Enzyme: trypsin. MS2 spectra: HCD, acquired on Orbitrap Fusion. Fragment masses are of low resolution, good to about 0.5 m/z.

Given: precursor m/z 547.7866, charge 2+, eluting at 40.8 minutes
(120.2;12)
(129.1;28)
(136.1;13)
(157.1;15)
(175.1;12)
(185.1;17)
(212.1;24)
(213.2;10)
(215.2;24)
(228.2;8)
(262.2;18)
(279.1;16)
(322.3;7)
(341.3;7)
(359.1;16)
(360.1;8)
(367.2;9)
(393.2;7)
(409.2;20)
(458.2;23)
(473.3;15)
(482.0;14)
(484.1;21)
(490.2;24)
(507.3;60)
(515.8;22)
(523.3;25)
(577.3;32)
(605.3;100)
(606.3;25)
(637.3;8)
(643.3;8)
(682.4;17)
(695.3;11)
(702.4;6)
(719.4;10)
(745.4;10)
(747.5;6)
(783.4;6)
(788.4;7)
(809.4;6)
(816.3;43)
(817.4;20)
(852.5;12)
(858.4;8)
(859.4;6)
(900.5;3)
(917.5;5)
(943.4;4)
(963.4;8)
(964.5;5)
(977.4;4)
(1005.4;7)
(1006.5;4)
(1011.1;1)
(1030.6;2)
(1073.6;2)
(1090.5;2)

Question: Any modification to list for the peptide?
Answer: Yes. Present: oxidation on M8.

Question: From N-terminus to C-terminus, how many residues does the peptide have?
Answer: The peptide is 9 residues long.

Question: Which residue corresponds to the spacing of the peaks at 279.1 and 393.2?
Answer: A residue mass of 114.0, that of asparagine (N), matches the observed gap of 114.1.

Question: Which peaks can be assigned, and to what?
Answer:
120.2  immonium F
129.1  a1
279.1  y2
393.2  y3
458.2  b4
490.2  y4
577.3  a5
605.3  b5
606.3  b5 isotope
637.3  y5
702.4  b6
788.4  a7
816.3  b7
817.4  b7 isotope
963.4  b8
964.5  b8 isotope

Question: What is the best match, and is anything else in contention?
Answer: RSTIFPNM(+15.99)I
ID confidence: 99%

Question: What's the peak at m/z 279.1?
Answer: Assignment for m/z 279.1: y2, i.e. the last 2 residues (MI), charge 1+.

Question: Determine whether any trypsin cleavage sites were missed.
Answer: Total missed: 1 (after R1).

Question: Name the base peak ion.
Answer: m/z 605.3: b5, the first 5 residues (RSTIF), charge 1+.

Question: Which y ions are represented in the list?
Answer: y2, y3, y4 and y5.